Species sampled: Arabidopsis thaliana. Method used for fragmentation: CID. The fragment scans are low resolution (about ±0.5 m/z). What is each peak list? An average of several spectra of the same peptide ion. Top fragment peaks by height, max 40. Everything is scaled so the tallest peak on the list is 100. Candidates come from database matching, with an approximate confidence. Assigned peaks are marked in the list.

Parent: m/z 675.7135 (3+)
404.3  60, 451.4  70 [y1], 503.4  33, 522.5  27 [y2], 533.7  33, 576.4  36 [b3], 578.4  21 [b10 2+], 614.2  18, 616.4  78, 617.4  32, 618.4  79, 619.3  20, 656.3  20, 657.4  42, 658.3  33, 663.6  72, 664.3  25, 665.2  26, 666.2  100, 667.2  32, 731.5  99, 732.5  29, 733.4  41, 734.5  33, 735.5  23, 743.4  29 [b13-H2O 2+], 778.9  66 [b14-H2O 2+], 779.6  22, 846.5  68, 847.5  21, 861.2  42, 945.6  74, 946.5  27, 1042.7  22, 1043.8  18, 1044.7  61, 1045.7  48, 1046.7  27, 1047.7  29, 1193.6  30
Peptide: (+304.21)-ATVPGGPSIAC(+57.02)STAK(+304.21) (prob. 0.90)
Intensity explained: 15% | Taxon: Arabidopsis thaliana | Stretches of unproven order: A1-V3, P4-A10, C11-T13